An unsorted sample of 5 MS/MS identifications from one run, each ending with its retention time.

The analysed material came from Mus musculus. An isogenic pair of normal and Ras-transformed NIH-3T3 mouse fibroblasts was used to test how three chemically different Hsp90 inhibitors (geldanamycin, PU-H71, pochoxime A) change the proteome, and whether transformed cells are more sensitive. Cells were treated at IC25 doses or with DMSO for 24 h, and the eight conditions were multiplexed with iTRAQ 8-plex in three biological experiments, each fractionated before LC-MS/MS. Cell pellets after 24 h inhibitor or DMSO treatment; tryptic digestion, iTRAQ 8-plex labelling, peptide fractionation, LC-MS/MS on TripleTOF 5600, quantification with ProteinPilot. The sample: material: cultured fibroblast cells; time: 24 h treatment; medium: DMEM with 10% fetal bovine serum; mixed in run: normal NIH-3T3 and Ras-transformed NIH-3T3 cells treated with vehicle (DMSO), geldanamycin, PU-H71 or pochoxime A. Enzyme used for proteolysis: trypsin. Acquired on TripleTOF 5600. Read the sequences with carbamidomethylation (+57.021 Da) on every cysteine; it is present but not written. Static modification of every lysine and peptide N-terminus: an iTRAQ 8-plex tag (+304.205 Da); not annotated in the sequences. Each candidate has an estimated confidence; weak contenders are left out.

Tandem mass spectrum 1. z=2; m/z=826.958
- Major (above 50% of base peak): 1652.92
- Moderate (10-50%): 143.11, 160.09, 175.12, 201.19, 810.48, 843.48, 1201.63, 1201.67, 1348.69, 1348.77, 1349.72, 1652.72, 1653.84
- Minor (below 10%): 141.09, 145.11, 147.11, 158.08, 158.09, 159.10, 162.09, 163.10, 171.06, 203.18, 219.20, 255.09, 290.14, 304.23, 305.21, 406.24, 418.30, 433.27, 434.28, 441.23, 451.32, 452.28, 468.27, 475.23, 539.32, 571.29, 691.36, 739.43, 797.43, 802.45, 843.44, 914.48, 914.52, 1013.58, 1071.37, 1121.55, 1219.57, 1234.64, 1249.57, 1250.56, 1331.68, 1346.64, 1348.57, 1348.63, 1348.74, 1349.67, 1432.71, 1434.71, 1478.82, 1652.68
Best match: FSTVAPLETLDR - 99%
Ions assigned: 175.12 is y1; 290.14 is y2; 843.44 is y7; 914.48 is y8; 1013.58 is y9; 1201.63 is y11; 452.28 is b1; 539.32 is b2; 739.43 is b4; 1478.82 is b11; 158.09 is y1-NH3; 1652.92 is precursor; 305.21 is intact tag
RT: 37.9 min

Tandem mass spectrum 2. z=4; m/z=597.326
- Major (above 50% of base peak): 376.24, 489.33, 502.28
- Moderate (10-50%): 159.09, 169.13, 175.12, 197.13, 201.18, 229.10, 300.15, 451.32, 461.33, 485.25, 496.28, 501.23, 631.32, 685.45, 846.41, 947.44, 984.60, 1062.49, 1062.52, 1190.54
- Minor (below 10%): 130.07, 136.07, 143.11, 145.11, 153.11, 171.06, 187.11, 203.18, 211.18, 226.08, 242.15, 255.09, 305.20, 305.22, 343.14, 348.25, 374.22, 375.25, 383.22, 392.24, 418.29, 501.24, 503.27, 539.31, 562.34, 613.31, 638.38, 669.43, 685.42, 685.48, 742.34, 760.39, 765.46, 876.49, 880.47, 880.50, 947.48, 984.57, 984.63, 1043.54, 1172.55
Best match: AIPVLADVLQDTSQEPMVR - 99%
Ions assigned: 175.12 is y1; 502.28 is y4; 631.32 is y5; 846.41 is y7; 947.44 is y8; 1062.49 is y9; 1190.54 is y10; 376.24 is b1; 489.33 is b2; 685.45 is b4; 984.60 is b7; 485.25 is y4-NH3; 613.31 is y5-H2O; 742.34 is y6-NH3; 1172.55 is y10-H2O; 348.25 is a1; 461.33 is a2; 169.13 is internal PV-CO; 197.13 is internal PV; 229.10 is internal PM; 242.15 is internal LQ; 300.15 is internal LAD
RT: 50.1 min

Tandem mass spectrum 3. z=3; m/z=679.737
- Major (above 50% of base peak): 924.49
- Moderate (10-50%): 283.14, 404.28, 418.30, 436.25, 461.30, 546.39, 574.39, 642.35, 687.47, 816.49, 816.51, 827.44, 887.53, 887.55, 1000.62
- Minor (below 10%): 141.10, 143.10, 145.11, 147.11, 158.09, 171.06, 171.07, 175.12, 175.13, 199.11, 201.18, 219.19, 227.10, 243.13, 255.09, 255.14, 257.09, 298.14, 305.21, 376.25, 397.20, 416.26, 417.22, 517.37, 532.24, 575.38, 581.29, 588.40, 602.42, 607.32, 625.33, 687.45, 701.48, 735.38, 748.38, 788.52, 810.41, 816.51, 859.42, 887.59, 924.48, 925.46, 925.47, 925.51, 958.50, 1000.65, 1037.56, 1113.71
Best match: VGLLEALLPGQPEAVAR - 99%
Ions assigned: 175.12 is y1; 416.26 is y4; 642.35 is y6; 827.44 is y8; 924.49 is y9; 1037.56 is y10; 404.28 is b1; 461.30 is b2; 574.39 is b3; 687.47 is b4; 816.51 is b5; 887.55 is b6; 1000.62 is b7; 1113.71 is b8; 158.09 is y1-NH3; 625.33 is y6-NH3; 810.41 is y8-NH3; 546.39 is a3; 788.52 is a5; 227.10 is internal PE; 243.13 is internal LE; 283.14 is internal PGQ; 298.14 is internal PEA; 397.20 is internal PEAV; 305.21 is intact tag
RT: 52.0 min

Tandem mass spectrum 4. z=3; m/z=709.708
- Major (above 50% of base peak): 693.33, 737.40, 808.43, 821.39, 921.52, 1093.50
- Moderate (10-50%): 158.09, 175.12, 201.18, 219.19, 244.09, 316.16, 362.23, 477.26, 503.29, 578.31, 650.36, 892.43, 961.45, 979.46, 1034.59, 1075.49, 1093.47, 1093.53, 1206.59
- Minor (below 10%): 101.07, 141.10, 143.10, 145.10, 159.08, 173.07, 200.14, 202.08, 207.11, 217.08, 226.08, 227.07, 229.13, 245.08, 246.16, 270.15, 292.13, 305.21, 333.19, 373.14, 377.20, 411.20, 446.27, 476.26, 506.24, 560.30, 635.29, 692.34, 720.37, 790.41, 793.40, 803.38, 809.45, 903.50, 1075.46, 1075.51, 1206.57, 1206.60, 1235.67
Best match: GDTDQASNILASFGLSAR - 90%
Ions assigned: 175.12 is y1; 246.16 is y2; 333.19 is y3; 446.27 is y4; 503.29 is y5; 650.36 is y6; 737.40 is y7; 808.43 is y8; 921.52 is y9; 1034.59 is y10; 1235.67 is y12; 362.23 is b1; 477.26 is b2; 578.31 is b3; 693.33 is b4; 821.39 is b5; 892.43 is b6; 979.46 is b7; 1093.50 is b8; 1206.59 is b9; 158.09 is y1-NH3; 229.13 is y2-NH3; 316.16 is y3-NH3; 720.37 is y7-NH3; 790.41 is y8-H2O; 903.50 is y9-H2O; 560.30 is b3-H2O; 803.38 is b5-H2O; 961.45 is b7-H2O; 1075.49 is b8-H2O; 793.40 is a5; 159.08 is internal AS; 202.08 is internal SN; 217.08 is internal DT; 244.09 is internal DQ; 292.13 is internal SFG; 101.07 is immonium Q; 305.21 is intact tag
RT: 45.8 min

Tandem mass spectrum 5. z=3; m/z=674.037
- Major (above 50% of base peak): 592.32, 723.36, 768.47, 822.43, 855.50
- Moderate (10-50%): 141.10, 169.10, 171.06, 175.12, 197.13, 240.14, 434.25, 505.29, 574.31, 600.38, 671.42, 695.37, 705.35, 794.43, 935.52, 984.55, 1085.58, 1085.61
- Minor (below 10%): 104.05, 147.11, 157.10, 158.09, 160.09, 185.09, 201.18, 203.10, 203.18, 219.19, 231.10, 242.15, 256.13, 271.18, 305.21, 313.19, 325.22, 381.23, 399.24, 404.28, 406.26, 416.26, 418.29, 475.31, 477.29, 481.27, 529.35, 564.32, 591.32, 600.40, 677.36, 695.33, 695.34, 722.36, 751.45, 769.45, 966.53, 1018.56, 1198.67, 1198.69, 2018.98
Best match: EASMVITESPAALQLR - 99%
Ions assigned: 175.12 is y1; 416.26 is y3; 529.35 is y4; 600.38 is y5; 671.42 is y6; 768.47 is y7; 855.50 is y8; 984.55 is y9; 1085.58 is y10; 1198.67 is y11; 434.25 is b1; 505.29 is b2; 592.32 is b3; 723.36 is b4; 822.43 is b5; 935.52 is b6; 158.09 is y1-NH3; 271.18 is y2-NH3; 399.24 is y3-NH3; 751.45 is y7-NH3; 966.53 is y9-H2O; 591.32 is y11-NH3++; 574.31 is b3-H2O; 705.35 is b4-H2O; 1018.56 is b7-H2O; 406.26 is a1; 564.32 is a3; 695.37 is a4; 794.43 is a5; 141.10 is internal PA-CO; 157.10 is internal SP-CO; 169.10 is internal PA; 185.09 is internal SP; 203.10 is internal TE-CO; 231.10 is internal TE; 240.14 is internal PAA; 242.15 is internal LQ; 313.19 is internal ALQ; 481.27 is internal PAALQ; 104.05 is immonium M; 305.21 is intact tag
RT: 37.2 min